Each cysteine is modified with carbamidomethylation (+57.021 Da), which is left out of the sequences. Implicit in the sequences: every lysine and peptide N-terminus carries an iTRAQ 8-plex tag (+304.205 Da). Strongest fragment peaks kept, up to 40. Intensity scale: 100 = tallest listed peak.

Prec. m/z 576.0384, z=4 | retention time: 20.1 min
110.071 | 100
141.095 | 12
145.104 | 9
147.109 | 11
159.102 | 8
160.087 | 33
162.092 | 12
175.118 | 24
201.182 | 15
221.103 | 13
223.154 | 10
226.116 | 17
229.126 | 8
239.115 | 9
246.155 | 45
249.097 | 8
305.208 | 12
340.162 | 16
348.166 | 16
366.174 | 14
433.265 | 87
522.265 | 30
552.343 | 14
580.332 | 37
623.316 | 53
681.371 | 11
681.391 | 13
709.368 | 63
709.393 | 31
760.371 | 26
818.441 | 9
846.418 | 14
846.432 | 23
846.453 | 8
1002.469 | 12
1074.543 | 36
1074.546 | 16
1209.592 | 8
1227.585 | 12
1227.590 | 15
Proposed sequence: QFEHLDPQNQHTFEAR - high, 99%
Calculated monoisotopic mass: 2300.1241 Da
Precursor mass error: +0.2 ppm
Bonds covered: 10 of 15
From protein: Nucleobindin-1 (Nucb1, Q02819)
Taxon: Mus musculus
Measured neutral mass: 2300.124 Da
Order not fixed by the main ion series: E3-H4, L5-D6, P7-Q8, N9-Q10, F13-E14
Assigned peaks: [(175.118, "y1 +R"), (246.155, "y2 +A"), (522.265, "y4 +FE"), (623.316, "y5 +T"), (760.371, "y6 +H"), (1002.469, "y8 +NQ"), (1227.585, "y10 +PQ"), (433.265, "b1 +Q"), (580.332, "b2 +F"), (846.432, "b4 +EH"), (1074.546, "b6 +LD"), (229.126, "y2-NH3"), (1209.592, "y10-H2O"), (552.343, "a2"), (681.391, "a3"), (818.441, "a4"), (221.103, "internal HT-H2O"), (226.116, "internal PQ"), (239.115, "internal HT"), (340.162, "internal PQN"), (366.174, "internal HLD"), (110.071, "immonium H")]

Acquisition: Sample species: Mus musculus. Sample conditions: material: cultured fibroblast cells; time: 24 h treatment; medium: DMEM with 10% fetal bovine serum; mixed in run: normal NIH-3T3 and Ras-transformed NIH-3T3 cells treated with vehicle (DMSO), geldanamycin, PU-H71 or pochoxime A. The enzyme used for digestion was trypsin. Recorded on TripleTOF 5600.